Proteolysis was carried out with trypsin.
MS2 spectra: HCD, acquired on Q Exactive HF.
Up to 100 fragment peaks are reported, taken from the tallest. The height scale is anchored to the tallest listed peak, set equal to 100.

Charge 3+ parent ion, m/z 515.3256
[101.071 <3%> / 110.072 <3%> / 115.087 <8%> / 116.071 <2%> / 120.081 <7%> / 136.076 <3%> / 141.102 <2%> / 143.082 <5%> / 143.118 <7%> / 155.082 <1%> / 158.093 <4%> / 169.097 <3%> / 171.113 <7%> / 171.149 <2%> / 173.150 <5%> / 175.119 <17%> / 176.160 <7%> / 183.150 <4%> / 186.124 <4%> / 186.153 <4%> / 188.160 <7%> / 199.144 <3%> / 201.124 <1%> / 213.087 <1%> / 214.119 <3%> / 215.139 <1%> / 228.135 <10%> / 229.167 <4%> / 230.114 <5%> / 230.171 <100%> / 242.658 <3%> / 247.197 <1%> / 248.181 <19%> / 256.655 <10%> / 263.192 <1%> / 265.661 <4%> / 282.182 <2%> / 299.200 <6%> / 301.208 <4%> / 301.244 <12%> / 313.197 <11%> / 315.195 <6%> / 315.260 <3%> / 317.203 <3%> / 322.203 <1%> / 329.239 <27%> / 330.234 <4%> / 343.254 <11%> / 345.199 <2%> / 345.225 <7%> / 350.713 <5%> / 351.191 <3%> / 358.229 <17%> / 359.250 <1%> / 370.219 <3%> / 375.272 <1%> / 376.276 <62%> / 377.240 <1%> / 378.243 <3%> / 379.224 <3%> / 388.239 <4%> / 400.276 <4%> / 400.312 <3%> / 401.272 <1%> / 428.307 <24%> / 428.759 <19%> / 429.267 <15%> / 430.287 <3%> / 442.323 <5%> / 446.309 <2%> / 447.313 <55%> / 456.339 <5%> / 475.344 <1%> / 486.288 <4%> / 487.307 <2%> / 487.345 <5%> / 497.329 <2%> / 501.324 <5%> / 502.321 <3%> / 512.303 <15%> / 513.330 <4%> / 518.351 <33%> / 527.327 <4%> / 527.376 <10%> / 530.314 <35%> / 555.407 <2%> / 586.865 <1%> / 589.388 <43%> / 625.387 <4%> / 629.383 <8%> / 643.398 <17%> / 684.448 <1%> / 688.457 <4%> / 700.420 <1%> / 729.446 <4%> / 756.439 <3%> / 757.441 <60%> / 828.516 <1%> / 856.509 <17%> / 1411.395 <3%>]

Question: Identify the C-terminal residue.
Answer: K, lysine.

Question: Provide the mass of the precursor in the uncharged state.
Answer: Neutral mass = 3 × (m/z − 1.00728) = 1542.955 Da.

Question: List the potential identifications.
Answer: (tmt)-QATLNVVAAAK(tmt), probability 99%

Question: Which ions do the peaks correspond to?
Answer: {"immonium Q": 101.071, "int AA-CO": 115.087, "int AA": 143.082, "int VA-CO": 143.118, "int VA": 171.113, "int VV-CO": 171.149, "int NV-CO": 186.124, "int VV": 199.144, "int NV": 214.119, "int TL": 215.139, "int LN": 228.135, "whole tag": 230.171, "a1": 330.234, "b1": 358.229, "y1-NH3": 359.250, "y1": 376.276, "a2": 401.272, "b2": 429.267, "y2-NH3": 430.287, "y2": 447.313, "y3-NH3": 501.324, "a3": 502.321, "b3-H2O": 512.303, "y3": 518.351, "b3": 530.314, "y4": 589.388, "b4-H2O": 625.387, "b4": 643.398, "y5": 688.457, "a5": 729.446, "b5": 757.441, "a6": 828.516, "b6": 856.509}